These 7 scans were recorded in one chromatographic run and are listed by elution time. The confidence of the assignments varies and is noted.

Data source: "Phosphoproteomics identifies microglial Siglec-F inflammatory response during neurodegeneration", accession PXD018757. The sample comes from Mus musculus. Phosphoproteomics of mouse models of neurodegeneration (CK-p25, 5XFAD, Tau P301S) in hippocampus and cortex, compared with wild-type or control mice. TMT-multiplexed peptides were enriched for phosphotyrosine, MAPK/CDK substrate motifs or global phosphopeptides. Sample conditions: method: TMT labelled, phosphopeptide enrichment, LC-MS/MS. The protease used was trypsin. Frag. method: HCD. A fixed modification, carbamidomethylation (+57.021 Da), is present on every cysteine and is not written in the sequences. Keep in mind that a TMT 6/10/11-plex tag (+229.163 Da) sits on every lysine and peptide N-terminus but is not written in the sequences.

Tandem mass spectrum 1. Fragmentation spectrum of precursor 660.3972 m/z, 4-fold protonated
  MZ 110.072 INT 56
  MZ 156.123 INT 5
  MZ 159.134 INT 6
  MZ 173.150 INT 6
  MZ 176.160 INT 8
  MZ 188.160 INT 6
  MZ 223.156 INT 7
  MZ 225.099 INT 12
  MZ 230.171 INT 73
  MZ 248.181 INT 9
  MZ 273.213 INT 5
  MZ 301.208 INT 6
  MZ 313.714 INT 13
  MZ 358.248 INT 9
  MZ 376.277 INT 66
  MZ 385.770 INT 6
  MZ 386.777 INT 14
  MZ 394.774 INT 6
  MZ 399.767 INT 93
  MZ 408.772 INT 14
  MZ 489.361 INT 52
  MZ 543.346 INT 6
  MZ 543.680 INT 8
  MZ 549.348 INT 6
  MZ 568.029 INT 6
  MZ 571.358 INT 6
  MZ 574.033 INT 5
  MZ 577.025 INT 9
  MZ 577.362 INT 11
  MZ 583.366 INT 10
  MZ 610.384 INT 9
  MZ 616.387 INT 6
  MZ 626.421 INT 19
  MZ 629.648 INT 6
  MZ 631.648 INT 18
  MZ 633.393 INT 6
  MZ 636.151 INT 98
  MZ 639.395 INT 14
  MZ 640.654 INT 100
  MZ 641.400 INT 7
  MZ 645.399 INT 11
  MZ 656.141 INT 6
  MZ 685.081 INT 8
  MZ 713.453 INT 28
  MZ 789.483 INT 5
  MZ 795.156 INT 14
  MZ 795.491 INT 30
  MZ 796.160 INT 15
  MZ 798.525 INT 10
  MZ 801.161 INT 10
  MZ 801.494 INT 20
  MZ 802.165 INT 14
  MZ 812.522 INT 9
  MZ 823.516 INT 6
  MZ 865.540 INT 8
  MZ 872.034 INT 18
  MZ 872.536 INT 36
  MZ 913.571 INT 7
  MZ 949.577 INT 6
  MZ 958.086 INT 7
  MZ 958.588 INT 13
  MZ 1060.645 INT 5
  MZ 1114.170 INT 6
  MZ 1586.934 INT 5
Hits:
1) AKGT[+79.9663]PEKVFTVSHIK, probability 99%
Monoisotopic mass: 2637.5431 Da
Precursor neutral mass: 2637.560 Da
Peak assignments:
110.072	Imm-H
225.099	internal SH
230.171	tag ion
273.213	a1
301.208	b1
313.714	y3 2+
358.248	b3 2+
376.277	y1
399.767	b4-H3PO4 2+
489.361	y2
571.358	y8-H2O 2+
626.421	y3
656.141	precursor-NH3 4+
713.453	y4
795.491	y5-NH3
798.525	b4-H3PO4
812.522	y5
823.516	y10 2+
872.034	y11 2+
872.536	y11 2+ M+1
913.571	y6
958.086	b12-H3PO4 2+
958.588	b12-H3PO4 2+ M+1
1060.645	y7

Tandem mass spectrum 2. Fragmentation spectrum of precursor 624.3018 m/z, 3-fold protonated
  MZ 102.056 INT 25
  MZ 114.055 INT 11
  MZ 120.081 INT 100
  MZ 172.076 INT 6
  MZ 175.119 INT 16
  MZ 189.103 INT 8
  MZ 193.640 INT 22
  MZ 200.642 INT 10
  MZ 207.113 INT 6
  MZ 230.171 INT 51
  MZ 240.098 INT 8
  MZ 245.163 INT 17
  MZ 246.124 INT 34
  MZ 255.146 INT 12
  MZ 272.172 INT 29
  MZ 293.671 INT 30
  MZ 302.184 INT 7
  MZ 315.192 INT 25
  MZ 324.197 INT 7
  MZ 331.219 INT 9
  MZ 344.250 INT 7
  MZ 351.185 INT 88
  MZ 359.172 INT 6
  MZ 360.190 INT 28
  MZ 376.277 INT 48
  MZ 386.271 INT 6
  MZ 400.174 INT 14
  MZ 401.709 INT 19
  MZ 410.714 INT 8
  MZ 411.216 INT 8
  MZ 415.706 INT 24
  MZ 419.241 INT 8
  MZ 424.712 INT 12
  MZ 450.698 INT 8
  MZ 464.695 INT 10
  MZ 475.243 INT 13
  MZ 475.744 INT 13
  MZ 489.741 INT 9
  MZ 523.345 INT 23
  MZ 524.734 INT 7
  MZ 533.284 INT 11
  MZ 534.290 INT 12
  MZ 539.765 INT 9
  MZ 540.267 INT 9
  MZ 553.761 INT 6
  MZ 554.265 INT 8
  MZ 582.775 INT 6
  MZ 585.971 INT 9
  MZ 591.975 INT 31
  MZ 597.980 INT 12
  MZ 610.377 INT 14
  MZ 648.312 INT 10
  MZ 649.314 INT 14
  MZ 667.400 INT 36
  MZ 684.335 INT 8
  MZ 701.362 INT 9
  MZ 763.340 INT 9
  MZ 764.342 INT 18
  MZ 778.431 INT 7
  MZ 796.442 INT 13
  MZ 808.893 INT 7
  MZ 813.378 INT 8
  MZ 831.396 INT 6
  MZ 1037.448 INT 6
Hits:
1) RMS[+79.9663]DEFEGSFK, probability 99%
Monoisotopic mass: 1869.8738 Da
Precursor neutral mass: 1869.884 Da
Peak assignments:
102.056	Imm-E
120.081	Imm-F
193.640	b1 2+
230.171	tag ion
293.671	b3-H3PO4 2+
351.185	b4-H3PO4 2+
376.277	y1
386.271	b1
400.174	b4 2+
415.706	b5-H3PO4 2+
464.695	b5 2+
523.345	y2
553.761	b7-H3PO4 2+
554.265	b7-H3PO4 2+ M+1
610.377	y3
667.400	y4
701.362	b4-H3PO4
778.431	y5-H2O
796.442	y5

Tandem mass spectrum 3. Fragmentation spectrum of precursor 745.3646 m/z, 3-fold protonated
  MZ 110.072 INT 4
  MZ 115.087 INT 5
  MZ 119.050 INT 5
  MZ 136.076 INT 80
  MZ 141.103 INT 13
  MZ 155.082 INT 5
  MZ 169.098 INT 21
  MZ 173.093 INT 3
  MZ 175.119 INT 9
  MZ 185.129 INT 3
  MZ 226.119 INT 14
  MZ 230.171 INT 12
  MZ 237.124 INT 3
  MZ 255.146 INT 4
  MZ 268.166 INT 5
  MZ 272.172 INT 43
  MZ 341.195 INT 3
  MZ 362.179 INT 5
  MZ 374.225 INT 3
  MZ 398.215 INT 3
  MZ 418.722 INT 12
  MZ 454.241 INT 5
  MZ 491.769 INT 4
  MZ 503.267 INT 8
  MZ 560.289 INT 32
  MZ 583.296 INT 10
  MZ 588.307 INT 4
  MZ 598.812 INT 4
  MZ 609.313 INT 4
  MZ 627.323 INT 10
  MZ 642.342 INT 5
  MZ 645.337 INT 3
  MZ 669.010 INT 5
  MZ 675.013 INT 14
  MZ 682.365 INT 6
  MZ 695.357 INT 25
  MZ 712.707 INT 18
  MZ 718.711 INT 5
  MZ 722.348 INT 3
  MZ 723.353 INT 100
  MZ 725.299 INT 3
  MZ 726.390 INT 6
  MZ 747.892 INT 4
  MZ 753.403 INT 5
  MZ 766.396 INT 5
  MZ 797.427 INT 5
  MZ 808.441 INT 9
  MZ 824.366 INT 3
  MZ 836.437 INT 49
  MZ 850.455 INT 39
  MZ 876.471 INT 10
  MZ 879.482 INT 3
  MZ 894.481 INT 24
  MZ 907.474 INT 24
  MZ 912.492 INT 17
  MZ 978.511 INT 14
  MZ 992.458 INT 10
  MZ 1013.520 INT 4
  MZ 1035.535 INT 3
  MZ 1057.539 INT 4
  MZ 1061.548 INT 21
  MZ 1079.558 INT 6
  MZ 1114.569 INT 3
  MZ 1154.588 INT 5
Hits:
1) GSEGYLAATYPAVGQTS[+79.9663]PR, probability 95%
Monoisotopic mass: 2233.0619 Da
Precursor neutral mass: 2233.072 Da
Peak assignments:
136.076	Imm-Y
141.103	internal PA-CO
155.082	internal AT-H2O
169.098	internal PA
173.093	internal AT
175.119	y1
185.129	internal LA
230.171	tag ion
255.146	y2-NH3
268.166	internal PAV
272.172	y2
341.195	y3-H3PO4
374.225	b2
503.267	b3
560.289	b4
627.323	y6-H3PO4
695.357	a5
712.707	precursor-H3PO4 3+
723.353	b5
725.299	y6
726.390	y7-H3PO4
797.427	y8-H3PO4
808.441	a6
824.366	y7
836.437	b6
879.482	a7
894.481	y9-H3PO4
907.474	b7
978.511	b8
992.458	y9
1057.539	y10-H3PO4
1061.548	b9-H2O
1079.558	b9

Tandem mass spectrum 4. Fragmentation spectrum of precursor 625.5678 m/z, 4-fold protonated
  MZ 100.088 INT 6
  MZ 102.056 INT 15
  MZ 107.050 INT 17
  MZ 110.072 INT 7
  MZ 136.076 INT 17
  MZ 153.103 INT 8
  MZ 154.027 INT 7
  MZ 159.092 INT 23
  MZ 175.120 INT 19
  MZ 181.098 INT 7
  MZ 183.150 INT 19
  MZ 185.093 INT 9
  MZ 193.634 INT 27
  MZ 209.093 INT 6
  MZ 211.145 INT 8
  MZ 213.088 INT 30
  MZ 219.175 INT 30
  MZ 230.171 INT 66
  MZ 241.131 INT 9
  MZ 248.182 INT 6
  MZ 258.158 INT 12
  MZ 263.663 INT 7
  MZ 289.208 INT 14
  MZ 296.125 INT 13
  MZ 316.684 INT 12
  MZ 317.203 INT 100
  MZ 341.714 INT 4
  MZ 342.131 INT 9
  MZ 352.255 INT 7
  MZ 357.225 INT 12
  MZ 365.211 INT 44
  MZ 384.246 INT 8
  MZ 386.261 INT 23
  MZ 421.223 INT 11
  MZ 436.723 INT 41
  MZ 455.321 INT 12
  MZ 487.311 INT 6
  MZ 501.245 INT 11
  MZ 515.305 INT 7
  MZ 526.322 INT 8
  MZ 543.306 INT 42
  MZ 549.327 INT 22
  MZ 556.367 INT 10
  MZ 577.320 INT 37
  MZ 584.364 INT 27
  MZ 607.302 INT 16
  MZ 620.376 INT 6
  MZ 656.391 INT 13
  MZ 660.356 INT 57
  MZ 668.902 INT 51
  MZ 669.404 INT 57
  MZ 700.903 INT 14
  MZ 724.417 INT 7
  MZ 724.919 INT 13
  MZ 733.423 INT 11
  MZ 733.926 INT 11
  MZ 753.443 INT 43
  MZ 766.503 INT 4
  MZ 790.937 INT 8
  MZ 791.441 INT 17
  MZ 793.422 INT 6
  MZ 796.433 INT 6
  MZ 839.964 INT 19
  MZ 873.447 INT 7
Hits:
1) SPYT[+79.9663]PDEPKEPIWVM[+15.9949]R, probability 90%
Monoisotopic mass: 2498.2322 Da
Precursor neutral mass: 2498.242 Da
Peak assignments:
102.056	Imm-E
136.076	Imm-Y
159.092	Imm-W
175.120	y1
230.171	tag ion
258.158	y2-CH4SO
289.208	a1
317.203	b1
342.131	internal PDE
357.225	y3-CH4SO
386.261	a2
421.223	y3
543.306	y4-CH4SO
549.327	a3
577.320	b3
584.364	internal EPK
607.302	y4
656.391	y5-CH4SO
660.356	b4-H3PO4
668.902	y9-CH4SO 2+
669.404	y9-CH4SO 2+ M+1
700.903	y9 2+
753.443	y6-CH4SO

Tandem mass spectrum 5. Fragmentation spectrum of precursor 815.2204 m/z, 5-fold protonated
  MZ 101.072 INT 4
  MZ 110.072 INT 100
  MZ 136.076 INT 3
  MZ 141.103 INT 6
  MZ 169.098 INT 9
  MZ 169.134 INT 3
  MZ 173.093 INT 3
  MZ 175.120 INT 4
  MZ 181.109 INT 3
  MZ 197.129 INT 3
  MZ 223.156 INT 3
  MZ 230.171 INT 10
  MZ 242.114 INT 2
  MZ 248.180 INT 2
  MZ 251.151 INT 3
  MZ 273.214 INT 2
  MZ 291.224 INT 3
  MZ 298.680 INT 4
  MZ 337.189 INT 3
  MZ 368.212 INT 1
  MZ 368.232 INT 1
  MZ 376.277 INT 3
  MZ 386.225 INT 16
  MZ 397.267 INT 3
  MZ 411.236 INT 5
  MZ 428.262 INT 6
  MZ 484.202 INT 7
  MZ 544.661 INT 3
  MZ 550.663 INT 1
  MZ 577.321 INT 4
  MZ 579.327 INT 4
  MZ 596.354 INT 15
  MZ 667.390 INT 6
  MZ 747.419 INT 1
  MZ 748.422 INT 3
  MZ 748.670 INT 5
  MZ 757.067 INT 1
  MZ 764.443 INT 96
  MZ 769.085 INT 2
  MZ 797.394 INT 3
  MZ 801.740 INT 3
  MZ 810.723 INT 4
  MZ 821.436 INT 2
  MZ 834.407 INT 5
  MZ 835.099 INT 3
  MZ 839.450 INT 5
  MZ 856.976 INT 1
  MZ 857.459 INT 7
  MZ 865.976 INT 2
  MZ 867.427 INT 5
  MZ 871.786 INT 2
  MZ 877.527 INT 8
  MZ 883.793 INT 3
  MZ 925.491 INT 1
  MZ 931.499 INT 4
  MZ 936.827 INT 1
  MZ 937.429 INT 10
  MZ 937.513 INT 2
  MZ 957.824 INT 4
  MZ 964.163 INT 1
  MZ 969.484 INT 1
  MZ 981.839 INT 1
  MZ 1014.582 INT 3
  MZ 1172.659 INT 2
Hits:
1) SS[+79.9663]PQLDPLRKS[+79.9663]PTM[+15.9949]EQAVQTASAHLPAPAPVGR, probability 45%
2) S[+79.9663]SPQLDPLRKS[+79.9663]PTM[+15.9949]EQAVQTASAHLPAPAPVGR, probability 15%
3) SS[+79.9663]PQLDPLRKSPTM[+15.9949]EQAVQT[+79.9663]ASAHLPAPAPVGR, probability 10%
4) SS[+79.9663]PQLDPLRKSPT[+79.9663]M[+15.9949]EQAVQTASAHLPAPAPVGR, probability 10%
The peaks do not settle the modification site.
Precursor neutral mass: 4071.066 Da
Peak assignments under the best match:
101.072	Imm-Q
110.072	Imm-H
141.103	internal PA-CO
169.098	internal PA
169.134	internal PV-CO
173.093	internal TA
175.120	y1
197.129	internal PV
223.156	internal HL-CO
230.171	tag ion
251.151	internal HL
298.680	y6 2+
337.189	internal PAPA
386.225	b2-H3PO4
411.236	y4-NH3
428.262	y4
484.202	b2
579.327	y6-NH3
596.354	y6
667.390	y7
747.419	y8-NH3
764.443	y8
810.723	b16 3+
834.407	b17 3+
839.450	b6-H3PO4
867.427	b18 3+
877.527	y9
937.429	b6
1014.582	y10
1172.659	y12

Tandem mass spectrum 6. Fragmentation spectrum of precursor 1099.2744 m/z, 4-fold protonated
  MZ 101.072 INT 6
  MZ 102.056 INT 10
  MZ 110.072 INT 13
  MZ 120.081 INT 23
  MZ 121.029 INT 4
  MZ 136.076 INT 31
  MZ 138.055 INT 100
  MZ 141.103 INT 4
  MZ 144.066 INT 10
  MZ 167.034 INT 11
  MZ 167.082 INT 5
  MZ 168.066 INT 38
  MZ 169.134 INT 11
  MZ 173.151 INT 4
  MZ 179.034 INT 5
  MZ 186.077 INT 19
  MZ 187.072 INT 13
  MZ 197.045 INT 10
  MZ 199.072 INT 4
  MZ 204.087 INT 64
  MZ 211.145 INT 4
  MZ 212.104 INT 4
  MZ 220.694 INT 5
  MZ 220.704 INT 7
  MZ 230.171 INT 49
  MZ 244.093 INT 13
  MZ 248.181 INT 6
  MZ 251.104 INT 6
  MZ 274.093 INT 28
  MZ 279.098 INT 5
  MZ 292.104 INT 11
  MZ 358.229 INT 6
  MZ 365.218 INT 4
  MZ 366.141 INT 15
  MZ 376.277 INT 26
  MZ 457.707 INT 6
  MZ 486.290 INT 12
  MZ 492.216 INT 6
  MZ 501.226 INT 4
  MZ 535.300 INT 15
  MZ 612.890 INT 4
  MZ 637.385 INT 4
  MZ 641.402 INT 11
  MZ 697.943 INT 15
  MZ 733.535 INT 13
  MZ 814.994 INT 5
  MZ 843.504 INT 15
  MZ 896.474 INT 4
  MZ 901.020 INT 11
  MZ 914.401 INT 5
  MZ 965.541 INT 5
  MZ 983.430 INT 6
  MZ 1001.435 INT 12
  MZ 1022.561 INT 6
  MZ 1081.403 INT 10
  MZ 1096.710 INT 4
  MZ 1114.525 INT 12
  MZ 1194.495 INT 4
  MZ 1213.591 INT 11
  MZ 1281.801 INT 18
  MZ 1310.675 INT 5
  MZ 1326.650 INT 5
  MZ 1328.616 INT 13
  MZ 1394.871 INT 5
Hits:
1) QQES[+79.9663]DDSLVDYGEGGEGQFNEDGSFIGQYTVKK, probability 99%
Monoisotopic mass: 4393.0520 Da
Precursor neutral mass: 4393.068 Da
Peak assignments:
101.072	Imm-Q
102.056	Imm-E
120.081	Imm-F
136.076	Imm-Y
230.171	tag ion
244.093	internal GEG
358.229	b1
376.277	y1
486.290	b2
612.890	y6 2+
641.402	y7 2+
697.943	y8 2+
733.535	y2
814.994	y10 2+
843.504	y11 2+
901.020	y12 2+
914.401	b6-H3PO4
965.541	y13 2+
1001.435	b7-H3PO4
1022.561	y14 2+
1081.403	b7-H2O
1096.710	y5
1114.525	b8-H3PO4
1194.495	b8-H2O
1213.591	b9-H3PO4
1281.801	y7
1328.616	b10-H3PO4
1394.871	y8

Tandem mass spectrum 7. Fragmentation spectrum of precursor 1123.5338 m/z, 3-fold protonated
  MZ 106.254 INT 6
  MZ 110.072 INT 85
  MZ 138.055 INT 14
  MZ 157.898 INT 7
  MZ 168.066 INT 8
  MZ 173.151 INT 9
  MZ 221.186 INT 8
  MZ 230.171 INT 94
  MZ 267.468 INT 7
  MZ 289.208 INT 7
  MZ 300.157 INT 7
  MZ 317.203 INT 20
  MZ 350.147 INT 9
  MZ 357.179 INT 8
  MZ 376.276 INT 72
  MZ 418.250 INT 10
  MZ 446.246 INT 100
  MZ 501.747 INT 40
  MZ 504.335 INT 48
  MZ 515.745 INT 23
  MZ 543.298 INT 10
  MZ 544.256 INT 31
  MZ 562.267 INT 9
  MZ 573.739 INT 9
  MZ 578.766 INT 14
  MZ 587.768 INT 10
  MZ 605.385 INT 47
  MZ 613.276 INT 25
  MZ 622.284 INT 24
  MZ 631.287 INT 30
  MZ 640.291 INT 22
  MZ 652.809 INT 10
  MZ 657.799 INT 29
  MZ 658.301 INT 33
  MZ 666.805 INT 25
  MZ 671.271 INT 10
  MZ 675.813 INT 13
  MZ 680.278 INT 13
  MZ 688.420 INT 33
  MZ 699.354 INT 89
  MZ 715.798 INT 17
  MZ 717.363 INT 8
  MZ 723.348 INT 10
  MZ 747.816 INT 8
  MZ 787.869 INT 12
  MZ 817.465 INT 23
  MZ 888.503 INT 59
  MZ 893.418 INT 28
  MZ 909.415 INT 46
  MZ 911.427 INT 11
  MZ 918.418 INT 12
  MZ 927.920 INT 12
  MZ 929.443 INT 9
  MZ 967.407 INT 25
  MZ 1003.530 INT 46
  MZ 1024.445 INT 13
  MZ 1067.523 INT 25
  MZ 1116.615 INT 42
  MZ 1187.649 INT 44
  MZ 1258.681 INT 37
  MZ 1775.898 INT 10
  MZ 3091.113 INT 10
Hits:
1) SEPSSPDHGSS[+79.9663]AIEQDLAALDAEM[+15.9949]TQK, probability 55%
2) SEPSSPDHGS[+79.9663]SAIEQDLAALDAEM[+15.9949]TQK, probability 35%
The peaks do not settle the modification site.
Precursor neutral mass: 3367.580 Da
Peak assignments under the best match:
110.072	Imm-H
230.171	tag ion
289.208	a1
300.157	internal DLA
317.203	b1
350.147	internal PDH
357.179	internal QDL
376.276	y1
418.250	a2
446.246	b2
504.335	y2
543.298	b3
562.267	b9 2+
605.385	y3
640.291	b11-H3PO4 2+
675.813	b12-H3PO4 2+
680.278	b11-H2O 2+
688.420	y4-CH4SO
699.354	b5-H2O
715.798	b12-H2O 2+
717.363	b5
817.465	y5-CH4SO
888.503	y6-CH4SO
911.427	b7-H2O
918.418	b16-H3PO4 2+
929.443	b7
967.407	b16 2+
1003.530	y7-CH4SO
1067.523	y7
1116.615	y8-CH4SO
1187.649	y9-CH4SO
1258.681	y10-CH4SO